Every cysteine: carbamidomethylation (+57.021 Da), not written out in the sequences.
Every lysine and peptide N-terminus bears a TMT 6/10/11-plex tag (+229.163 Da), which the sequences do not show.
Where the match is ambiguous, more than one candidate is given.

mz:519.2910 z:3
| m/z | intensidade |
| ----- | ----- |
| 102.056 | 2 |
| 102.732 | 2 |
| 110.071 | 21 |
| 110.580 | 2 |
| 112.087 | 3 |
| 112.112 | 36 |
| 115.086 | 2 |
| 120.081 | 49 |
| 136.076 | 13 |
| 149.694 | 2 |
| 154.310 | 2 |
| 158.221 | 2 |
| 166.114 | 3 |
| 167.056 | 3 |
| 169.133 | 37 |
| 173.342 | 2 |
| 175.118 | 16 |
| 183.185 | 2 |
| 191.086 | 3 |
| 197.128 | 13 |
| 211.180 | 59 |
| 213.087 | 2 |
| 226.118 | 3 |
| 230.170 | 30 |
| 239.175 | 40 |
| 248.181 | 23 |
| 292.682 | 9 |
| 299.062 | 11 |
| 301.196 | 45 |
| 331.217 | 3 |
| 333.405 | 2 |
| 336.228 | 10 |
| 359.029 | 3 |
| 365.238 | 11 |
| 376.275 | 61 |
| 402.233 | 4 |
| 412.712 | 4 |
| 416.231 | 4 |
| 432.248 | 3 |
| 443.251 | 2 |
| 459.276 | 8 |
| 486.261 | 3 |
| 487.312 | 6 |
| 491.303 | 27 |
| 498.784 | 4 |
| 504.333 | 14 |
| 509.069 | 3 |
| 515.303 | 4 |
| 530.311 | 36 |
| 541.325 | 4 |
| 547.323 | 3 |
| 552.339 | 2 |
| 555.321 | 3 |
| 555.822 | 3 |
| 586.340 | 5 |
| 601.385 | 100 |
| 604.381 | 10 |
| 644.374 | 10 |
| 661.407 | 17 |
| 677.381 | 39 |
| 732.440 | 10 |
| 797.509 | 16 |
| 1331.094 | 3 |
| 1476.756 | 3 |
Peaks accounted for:
mz,ion
376.28,y1
491.30,y2
604.38,y3
661.41,y4
732.44,y5
459.28,b3
530.31,b4
677.38,b5
644.37,y4-17
120.08,F immonium
230.17,cleaved tag
Hits:
1. AASAFM(ox)AGLDK	confident
Intensity explained: 34% | Precursor neutral mass: 1554.851 Da | Stretches of unproven order: A1-S3

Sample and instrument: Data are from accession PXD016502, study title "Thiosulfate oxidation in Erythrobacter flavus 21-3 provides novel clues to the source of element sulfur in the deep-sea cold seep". Organism: Qipengyuania flava. The study asks how the cold-seep bacterium Erythrobacter flavus 21-3, which lacks the Sox complex, oxidises thiosulfate and makes zero-valent sulfur. TMT proteomics compared cells grown in 2216E medium with or without 40 mM thiosulfate, harvested at 18 h and 36 h, in three biological replicates. Candidate genes were then tested with knockout mutants. Experimental condition: strain: 21-3; genome: CP032228; material: cells; genotype: wild type; medium: 2216E marine broth in artificial seawater. The peptides result from digestion with trypsin. Acquisition details: instrument Q Exactive Plus, fragmentation HCD.